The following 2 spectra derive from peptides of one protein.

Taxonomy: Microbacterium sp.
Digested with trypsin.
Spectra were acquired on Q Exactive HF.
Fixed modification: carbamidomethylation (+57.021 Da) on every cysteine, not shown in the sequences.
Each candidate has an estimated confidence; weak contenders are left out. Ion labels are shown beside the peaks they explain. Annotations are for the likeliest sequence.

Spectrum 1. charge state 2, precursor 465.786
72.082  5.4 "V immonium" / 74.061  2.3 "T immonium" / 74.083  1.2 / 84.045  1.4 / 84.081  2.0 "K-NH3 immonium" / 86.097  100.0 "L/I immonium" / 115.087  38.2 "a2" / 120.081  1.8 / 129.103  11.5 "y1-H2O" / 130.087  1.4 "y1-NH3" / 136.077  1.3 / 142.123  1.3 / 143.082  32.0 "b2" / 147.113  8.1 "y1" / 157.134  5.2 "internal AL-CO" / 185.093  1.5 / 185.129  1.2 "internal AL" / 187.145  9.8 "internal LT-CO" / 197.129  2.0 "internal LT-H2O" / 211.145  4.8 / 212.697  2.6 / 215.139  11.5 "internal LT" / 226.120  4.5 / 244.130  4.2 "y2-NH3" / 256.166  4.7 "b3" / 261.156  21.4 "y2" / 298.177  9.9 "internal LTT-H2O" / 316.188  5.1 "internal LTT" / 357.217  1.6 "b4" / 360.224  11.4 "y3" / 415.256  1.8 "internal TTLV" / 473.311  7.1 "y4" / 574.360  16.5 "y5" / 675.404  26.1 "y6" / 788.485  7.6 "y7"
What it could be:
1. AALTTLVNK - 0.99

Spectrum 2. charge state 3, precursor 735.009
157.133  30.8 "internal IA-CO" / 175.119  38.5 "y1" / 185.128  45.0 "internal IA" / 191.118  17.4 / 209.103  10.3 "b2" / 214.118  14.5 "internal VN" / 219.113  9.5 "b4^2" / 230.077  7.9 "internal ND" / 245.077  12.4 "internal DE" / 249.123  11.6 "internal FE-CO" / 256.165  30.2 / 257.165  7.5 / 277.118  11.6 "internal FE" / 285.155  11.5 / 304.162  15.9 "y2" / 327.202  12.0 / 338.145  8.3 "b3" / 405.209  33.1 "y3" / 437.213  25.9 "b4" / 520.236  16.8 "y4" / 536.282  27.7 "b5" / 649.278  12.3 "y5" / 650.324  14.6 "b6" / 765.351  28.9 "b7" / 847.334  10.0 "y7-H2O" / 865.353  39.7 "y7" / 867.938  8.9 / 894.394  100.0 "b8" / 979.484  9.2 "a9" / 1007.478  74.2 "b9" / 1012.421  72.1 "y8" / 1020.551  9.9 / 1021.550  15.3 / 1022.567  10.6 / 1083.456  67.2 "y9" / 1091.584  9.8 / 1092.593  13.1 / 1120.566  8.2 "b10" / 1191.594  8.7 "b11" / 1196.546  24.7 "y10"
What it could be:
1. HAEVVNDEIIAFESEDTER - 0.99

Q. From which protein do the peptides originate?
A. DNA gyrase subunit B (gyrB, A0AAJ5VBE1, Microbacterium maritypicum).

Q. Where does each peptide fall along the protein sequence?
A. HAEVVNDEIIAFESEDTER (279-297), AALTTLVNK (336-344).

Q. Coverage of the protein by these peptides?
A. Of 689 residues, they cover 28 (4%).